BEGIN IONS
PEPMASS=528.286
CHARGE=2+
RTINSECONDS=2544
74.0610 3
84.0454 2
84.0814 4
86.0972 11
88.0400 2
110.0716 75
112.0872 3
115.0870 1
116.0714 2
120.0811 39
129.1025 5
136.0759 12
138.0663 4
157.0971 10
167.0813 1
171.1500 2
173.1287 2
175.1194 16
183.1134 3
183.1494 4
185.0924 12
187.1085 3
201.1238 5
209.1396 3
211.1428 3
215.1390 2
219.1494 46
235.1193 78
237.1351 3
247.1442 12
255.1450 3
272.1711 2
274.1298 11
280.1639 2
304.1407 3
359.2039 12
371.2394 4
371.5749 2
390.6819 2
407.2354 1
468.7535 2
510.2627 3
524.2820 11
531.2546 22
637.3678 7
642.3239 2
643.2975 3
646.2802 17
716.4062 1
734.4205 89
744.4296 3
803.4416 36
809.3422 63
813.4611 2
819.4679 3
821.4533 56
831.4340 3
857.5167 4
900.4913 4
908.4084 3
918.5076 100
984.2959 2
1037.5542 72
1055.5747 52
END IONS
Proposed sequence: HPSPLSVYR
P(correct): 99%
Formula: C48H74N14O13; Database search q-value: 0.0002; Precursor neutral mass: 1054.557 Da; Residues whose order the peaks leave open: S6-Y8
Matched peaks: [(175.1194, "y(1)+"), (524.2820, "y(4)+"), (637.3678, "y(5)+"), (734.4205, "y(6)+"), (821.4533, "y(7)+"), (918.5076, "y(8)+"), (235.1193, "b(2)+"), (716.4062, "y(6)-H2O+"), (359.2039, "y(6)-NH3++"), (803.4416, "y(7)-H2O+"), (900.4913, "y(8)-H2O+"), (304.1407, "b(3)-H2O+"), (157.0971, "internal-PS-CO"), (167.0813, "internal-PS-H2O"), (173.1287, "internal-LS-CO"), (183.1134, "internal-LS-H2O"), (183.1494, "internal-PL-CO"), (185.0924, "internal-PS"), (187.1085, "internal-SV"), (201.1238, "internal-LS"), (211.1428, "internal-PL"), (86.0972, "immonium L/I"), (110.0716, "immonium H"), (112.0872, "immonium R-NH3"), (136.0759, "immonium Y")]
Apparently also in the isolation window: FVYDGDSPR, charge 2, m/z 528.24; its peaks: b(2)+ 247.1442, y(2)+ 272.1711, y(5)+ 531.2546, y(6)+ 646.2802, y(7)+ 809.3422, y(8)+ 908.4084

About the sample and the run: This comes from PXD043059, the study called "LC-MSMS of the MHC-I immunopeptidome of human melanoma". Sample source (organism): Homo sapiens. Conditions of this sample: extract: MHC class I immunoprecipitated peptides. Undigested sample; no protease applied. Spectrometer: orbitrap.